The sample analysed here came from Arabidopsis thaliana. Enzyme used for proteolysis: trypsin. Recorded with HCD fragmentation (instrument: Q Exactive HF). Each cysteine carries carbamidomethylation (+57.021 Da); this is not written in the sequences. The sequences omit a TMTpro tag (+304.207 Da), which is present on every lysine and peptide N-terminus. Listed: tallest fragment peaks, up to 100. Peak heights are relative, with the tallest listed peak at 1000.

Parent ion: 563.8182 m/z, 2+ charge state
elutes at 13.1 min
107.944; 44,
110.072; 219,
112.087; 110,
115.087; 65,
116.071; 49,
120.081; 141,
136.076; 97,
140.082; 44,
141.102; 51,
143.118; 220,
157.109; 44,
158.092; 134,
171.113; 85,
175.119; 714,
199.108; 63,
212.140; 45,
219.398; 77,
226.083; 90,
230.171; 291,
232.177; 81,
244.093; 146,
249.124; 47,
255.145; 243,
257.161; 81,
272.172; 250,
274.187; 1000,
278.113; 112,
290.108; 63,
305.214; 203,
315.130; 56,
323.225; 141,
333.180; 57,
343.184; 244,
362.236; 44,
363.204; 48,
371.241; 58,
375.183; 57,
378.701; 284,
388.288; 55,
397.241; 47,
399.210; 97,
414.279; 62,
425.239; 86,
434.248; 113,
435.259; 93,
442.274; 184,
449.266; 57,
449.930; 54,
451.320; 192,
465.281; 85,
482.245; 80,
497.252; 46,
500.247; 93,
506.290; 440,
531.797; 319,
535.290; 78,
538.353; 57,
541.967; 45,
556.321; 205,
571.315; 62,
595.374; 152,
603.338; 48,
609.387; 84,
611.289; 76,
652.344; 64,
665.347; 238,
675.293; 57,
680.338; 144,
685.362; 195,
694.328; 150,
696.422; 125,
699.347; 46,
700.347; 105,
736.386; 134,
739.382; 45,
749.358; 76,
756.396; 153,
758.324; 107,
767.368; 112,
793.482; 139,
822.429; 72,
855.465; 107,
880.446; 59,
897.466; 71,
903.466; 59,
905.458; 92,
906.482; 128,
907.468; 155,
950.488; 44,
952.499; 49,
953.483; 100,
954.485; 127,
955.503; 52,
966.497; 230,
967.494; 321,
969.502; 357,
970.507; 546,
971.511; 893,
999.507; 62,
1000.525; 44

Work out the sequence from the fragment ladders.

The precursor at m/z 563.8182, charge 2+, has a neutral mass of 1125.622 Da.

y series (read from the C-terminus; start 19.018, water plus a proton):
y1 175.119: +156.101 = R
y2 272.172: +97.053 = P
y3 371.241: +99.069 = V
y5 556.321: +185.080 = tentatively A + N, or G + Q, order unknown
Step from the last y ion to MH+: 570.31 = tentatively E + H, after taking off the terminal +304.21, order unknown

b ladder from the N-terminus, baseline proton = 1.007:
b1 442.274: +441.267 = H with the terminal +304.21
b2 571.315: +129.041 = E
b3 685.362: +114.047 = N
b4 756.396: +71.034 = A
b5 855.465: +99.069 = V
Subtract the last b ion from the whole peptide (MH+, less water): 253.15 = tentatively P + R, order unknown

It matches HENAVPR, which is 1125.622 Da by calculation.

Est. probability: 98%
Assigned peaks:
| m/z | ion |
|---|---|
| 110.072 | immonium H |
| 112.087 | immonium R-17 |
| 157.109 | y1-18 |
| 158.092 | y1-17 |
| 175.119 | y1 |
| 255.145 | y2-17 |
| 272.172 | y2 |
| 305.214 | cleaved tag |
| 315.130 | ENA internal |
| 343.184 | y6^2 |
| 371.241 | y3 |
| 378.701 | b4^2 |
| 414.279 | a1 |
| 442.274 | b1 |
| 556.321 | y5 |
| 571.315 | b2 |
| 685.362 | b3 |
| 756.396 | b4 |
| 855.465 | b5 |